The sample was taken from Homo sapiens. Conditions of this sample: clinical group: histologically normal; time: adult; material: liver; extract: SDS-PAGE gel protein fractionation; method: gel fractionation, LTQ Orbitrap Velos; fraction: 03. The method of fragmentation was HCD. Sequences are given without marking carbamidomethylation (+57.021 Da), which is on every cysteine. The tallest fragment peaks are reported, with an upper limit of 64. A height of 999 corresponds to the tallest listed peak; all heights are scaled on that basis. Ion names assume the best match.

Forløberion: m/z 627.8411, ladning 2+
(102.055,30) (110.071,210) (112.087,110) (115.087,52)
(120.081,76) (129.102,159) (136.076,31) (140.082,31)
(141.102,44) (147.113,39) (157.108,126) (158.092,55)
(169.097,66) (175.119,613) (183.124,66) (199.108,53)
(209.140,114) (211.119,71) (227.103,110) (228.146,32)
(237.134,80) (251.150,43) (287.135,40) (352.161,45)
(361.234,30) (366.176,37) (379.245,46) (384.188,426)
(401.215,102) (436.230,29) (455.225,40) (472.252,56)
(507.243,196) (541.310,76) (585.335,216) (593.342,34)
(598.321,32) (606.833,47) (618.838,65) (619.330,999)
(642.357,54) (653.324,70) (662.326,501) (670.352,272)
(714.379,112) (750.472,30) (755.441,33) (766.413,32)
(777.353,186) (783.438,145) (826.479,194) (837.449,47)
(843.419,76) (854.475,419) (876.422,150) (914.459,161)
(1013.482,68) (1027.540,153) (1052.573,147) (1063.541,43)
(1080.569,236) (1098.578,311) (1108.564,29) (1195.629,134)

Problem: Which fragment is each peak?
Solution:
175.12: y1
401.22: y3
472.25: y4
585.34: y5
714.38: y6
843.42: y7
914.46: y8
1027.54: y9
1098.58: y10
228.15: b2
541.31: b5
670.35: b6
783.44: b7
854.48: b8
1080.57: b10
157.11: y1-H2O
158.09: y1-NH3
287.14: y2-NH3
384.19: y3-NH3
455.23: y4-NH3
211.12: b2-NH3
653.32: b6-NH3
766.41: b7-NH3
837.45: b8-NH3
1063.54: b10-NH3
642.36: a6
755.44: a7
826.48: a8
1052.57: a10
618.84: parent-H2O^2+
619.33: parent-NH3^2+
141.10: int. AP-CO
169.10: int. AP
199.11: int. PE-CO
227.10: int. PE
102.06: imm. E
112.09: imm. R-NH3

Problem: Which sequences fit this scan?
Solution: RAIAEELAPER
Probability: 0.99

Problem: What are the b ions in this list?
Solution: b2, b5, b6, b7, b8 and b10.

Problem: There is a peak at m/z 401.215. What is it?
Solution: m/z 401.215 represents y3, namely the last 3 residues (PER), charge 1+.

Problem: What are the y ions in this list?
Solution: y1, y3, y4, y5, y6, y7, y8, y9 and y10.

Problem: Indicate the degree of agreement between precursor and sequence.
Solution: A theoretical m/z of 627.8437 puts the error at -4.1 ppm.